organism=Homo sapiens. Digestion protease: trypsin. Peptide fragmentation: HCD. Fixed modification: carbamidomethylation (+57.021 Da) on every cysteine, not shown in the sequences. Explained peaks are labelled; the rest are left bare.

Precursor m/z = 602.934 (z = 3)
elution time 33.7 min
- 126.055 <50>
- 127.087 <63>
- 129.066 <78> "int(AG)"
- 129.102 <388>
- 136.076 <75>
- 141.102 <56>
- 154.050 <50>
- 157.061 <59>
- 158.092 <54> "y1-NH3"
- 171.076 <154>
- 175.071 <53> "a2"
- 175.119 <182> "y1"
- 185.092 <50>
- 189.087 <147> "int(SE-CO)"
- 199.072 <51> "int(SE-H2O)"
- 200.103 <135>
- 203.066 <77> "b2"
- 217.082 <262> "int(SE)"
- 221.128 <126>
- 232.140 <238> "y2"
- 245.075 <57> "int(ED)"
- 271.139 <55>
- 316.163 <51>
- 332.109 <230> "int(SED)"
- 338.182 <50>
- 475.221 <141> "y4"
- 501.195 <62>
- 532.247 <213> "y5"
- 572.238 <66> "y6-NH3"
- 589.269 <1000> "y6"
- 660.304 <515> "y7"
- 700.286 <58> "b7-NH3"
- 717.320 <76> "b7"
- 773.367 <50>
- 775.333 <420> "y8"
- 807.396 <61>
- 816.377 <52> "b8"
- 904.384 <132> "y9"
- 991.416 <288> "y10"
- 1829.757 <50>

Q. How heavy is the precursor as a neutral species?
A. 1805.780 Da, calculated as (m/z − 1.00728) × 3.

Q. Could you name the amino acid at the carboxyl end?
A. Arginine [R].

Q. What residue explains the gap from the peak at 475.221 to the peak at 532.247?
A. Taking the difference yields 57.026, in agreement with glycine (G), residue mass 57.021.

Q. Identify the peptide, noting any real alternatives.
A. SDSRAQ(+0.98)AVSEDAGGNEGR
Estimated confidence: 0.85
Other possibilities: SDSR(+0.98)AQAVSEDAGGNEGR (prob. 0.15)
The site of the modification is ambiguous.

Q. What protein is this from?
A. Eukaryotic translation initiation factor 3 subunit B (EIF3B, P55884), residues 117 to 134.

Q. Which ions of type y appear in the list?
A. y1, y2, y4, y5, y6, y7, y8, y9 and y10.

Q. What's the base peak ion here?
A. The ion at m/z 589.269 is y6, corresponding to the last 6 residues (GGNEGR), charge 1+.

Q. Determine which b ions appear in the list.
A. b2, b7 and b8.